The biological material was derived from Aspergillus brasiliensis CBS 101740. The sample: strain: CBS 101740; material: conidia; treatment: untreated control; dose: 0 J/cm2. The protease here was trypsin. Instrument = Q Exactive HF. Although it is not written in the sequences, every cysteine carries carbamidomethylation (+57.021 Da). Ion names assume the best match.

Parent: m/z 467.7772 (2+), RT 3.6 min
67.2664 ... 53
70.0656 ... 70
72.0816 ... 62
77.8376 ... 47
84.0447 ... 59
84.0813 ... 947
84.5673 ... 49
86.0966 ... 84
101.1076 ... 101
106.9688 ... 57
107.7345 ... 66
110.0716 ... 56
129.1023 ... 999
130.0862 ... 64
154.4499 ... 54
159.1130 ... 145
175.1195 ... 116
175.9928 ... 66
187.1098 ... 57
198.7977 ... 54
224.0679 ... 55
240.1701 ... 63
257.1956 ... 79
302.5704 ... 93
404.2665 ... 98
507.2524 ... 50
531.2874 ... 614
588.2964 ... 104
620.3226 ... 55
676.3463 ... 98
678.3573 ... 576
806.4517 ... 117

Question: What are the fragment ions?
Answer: 175.1195 (y1) | 531.2874 (y5) | 678.3573 (y6) | 806.4517 (y7) | 257.1956 (b2) | 404.2665 (b3) | 240.1701 (b2-17) | 101.1076 (a1) | 70.0656 (imm P) | 84.0813 (imm K-17)

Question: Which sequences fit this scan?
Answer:
1) KKFPTSAR | very high

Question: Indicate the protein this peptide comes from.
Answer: BTB domain transcription factor (ASPBRDRAFT_178093, A0A1L9UKB6), residues 434 to 441.

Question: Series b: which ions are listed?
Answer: b2 and b3.

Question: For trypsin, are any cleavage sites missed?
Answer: Cleavage was missed after K1 and K2, for a total of 2.

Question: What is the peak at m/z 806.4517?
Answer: m/z 806.4517 is identified as y7, representing the last 7 residues (KFPTSAR), charge 1+.